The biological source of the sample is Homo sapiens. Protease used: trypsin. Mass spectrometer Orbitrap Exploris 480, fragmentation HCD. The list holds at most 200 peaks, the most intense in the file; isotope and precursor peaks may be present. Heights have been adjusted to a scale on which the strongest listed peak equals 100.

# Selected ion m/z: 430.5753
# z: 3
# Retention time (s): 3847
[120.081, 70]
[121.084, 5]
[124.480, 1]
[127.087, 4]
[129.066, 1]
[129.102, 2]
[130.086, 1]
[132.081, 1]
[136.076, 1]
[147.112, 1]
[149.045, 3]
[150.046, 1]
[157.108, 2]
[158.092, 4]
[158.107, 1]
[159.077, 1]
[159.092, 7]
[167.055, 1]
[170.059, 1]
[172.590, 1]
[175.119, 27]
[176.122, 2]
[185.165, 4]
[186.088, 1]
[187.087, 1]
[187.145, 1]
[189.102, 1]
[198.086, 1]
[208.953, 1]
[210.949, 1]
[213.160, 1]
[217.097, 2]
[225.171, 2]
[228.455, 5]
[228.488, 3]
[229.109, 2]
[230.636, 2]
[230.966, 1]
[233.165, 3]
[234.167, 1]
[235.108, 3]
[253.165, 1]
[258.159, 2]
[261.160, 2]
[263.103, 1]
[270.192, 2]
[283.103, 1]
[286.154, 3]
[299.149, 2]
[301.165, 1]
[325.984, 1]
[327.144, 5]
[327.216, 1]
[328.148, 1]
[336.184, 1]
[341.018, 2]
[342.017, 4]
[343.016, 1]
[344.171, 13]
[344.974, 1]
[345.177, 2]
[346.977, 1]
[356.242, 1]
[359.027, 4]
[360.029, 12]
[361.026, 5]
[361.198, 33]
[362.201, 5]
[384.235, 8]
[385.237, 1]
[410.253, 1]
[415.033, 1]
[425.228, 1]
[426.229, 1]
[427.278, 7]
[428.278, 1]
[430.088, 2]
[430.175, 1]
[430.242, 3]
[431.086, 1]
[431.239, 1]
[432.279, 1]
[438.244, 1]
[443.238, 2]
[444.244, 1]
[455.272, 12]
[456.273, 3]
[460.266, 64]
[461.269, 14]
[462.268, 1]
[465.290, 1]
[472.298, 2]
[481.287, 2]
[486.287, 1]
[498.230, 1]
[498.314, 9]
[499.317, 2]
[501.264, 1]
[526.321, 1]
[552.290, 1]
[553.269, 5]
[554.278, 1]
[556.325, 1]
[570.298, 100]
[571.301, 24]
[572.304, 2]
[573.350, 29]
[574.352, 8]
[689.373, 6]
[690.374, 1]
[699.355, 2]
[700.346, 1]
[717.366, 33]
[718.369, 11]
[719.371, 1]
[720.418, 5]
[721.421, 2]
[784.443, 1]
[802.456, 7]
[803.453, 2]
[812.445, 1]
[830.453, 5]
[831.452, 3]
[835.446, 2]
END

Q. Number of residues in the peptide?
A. Peptide length = 11 residues.

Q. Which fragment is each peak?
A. y1 +R 175.119, y2 +W 361.198, y3 +V 460.266, y3²⁺ 230.636, y4 +L 573.350, y5 +F 720.418, y6 +D 835.446, b2 +RI 270.192, b3 +G 327.216, b4 +G 384.235, b5 +A 455.272, b6 +D 570.298, b7 +F 717.366, b8 +L 830.453, y1-H2O 157.108, y1-NH3 158.092, y2-NH3 344.171, y2-NH3²⁺ 172.590, y3-NH3 443.238, y4-NH3 556.325, b2-NH3 253.165, b2-NH3²⁺ 127.087, b5-NH3 438.244, b6-H2O 552.290, b6-NH3 553.269, b7-H2O 699.355, b7-NH3 700.346, b8-H2O 812.445, a4 356.242, a5 427.278, a7 689.373, a8 802.456, GA internal 129.066, LV-CO internal 185.165, GGA internal 186.088, LV internal 213.160, FL-CO internal 233.165, DF-CO internal 235.108, VW-CO internal 258.159, FL internal 261.160, DF internal 263.103, VW internal 286.154, immonium F 120.081, immonium W 159.092, immonium F+i 121.084, y1+i 176.122, FL-CO internal+i 234.167, y2-NH3+i 345.177, y2+i 362.201, b4+i 385.237, a5+i 428.278, y3-NH3+i 444.244, b5+i 456.273, y3+i 461.269, y3+2i 462.268, b6-NH3+i 554.278, b6+i 571.301, b6+2i 572.304, y4+i 574.352, a7+i 690.374, b7+i 718.369, b7+2i 719.371, y5+i 721.421, a8+i 803.453, b8+i 831.452

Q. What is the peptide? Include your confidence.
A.
- RIGGADFLVWR, confident, 99%